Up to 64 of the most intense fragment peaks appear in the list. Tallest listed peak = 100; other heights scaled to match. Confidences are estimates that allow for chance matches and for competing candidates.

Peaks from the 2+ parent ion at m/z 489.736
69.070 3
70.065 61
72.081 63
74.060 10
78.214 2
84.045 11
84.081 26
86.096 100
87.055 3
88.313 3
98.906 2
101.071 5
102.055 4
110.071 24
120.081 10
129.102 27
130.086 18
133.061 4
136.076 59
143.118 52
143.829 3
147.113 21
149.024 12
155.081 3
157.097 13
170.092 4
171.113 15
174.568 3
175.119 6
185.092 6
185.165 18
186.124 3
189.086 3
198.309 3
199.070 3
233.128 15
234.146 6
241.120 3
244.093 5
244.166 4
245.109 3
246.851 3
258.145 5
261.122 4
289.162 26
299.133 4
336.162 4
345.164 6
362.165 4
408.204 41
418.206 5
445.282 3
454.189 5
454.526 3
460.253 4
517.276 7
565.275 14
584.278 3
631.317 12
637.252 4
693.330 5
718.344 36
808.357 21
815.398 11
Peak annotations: 175.119 y1 +R, 289.162 y2 +N, 517.276 y4 +LD, 631.317 y5 +N, 718.344 y6 +S, 815.398 y7 +P, 408.204 y7++, 261.122 b2 +YP, 233.128 a2, 157.097 PS-CO internal, 185.092 PS internal, 299.133 PSN internal, 70.065 P immonium, 86.096 L/I immonium, 87.055 N immonium, 136.076 Y immonium
Proposed peptide: YPSNLDNR
Confidence: 99%
Modified residues: none
Chemical formula: C41H63N13O15
Share of listed intensity explained: 46%
Bonds covered: 6 of 7
Source protein: Agmatine/peptidylarginine deiminase (HG562_00245, A0AAE7P5M7)
Position in protein: 110-117
Taxon: Helicobacter pylori

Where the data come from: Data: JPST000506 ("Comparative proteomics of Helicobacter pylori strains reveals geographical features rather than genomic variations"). Conditions of this sample: organism: Helicobacter pylori. Cleavage enzyme: trypsin.